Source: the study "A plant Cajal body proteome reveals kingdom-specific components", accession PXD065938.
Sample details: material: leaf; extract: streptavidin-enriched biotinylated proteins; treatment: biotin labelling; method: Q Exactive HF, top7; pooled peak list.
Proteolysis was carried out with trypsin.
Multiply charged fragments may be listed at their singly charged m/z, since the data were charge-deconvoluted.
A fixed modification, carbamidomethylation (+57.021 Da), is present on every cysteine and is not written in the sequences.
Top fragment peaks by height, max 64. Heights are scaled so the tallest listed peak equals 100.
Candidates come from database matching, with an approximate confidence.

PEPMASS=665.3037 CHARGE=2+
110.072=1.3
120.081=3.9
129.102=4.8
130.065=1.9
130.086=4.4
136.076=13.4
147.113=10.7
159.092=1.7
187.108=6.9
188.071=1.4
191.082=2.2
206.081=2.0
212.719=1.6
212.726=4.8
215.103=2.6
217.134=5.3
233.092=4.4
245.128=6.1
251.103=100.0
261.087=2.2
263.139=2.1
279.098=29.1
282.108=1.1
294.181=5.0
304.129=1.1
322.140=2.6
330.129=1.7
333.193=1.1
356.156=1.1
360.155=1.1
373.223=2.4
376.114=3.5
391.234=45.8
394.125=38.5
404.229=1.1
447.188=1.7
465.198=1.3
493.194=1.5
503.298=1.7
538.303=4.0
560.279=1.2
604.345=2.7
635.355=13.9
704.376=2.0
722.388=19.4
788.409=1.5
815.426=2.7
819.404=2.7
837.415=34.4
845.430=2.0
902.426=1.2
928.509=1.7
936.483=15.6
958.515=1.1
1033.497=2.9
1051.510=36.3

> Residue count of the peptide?
Residues: 11.

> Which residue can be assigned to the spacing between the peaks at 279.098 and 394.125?
It works out to 115.027, which fits aspartate (D) (residue mass 115.027).

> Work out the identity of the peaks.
[(147.113, "y1 +K"), (294.181, "y2 +F"), (391.234, "y3 +P"), (538.303, "y4 +F"), (635.355, "y5 +P"), (722.388, "y6 +S"), (837.415, "y7 +D"), (936.483, "y8 +V"), (1051.510, "y9 +D"), (279.098, "b2 +DY"), (394.125, "b3 +D"), (493.194, "b4 +V"), (129.102, "y1-H2O"), (130.086, "y1-NH3"), (373.223, "y3-H2O"), (704.376, "y6-H2O"), (819.404, "y7-H2O"), (1033.497, "y9-H2O"), (261.087, "b2-H2O"), (376.114, "b3-H2O"), (251.103, "a2"), (465.198, "a4"), (187.108, "internal-DV-CO"), (215.103, "internal-DV"), (217.134, "internal-PF-CO"), (245.128, "internal-PF"), (330.129, "internal-DVD"), (447.188, "internal-DSPF"), (120.081, "immonium F"), (136.076, "immonium Y")]

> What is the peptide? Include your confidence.
DYDVDSPFPFK (confidence 0.99)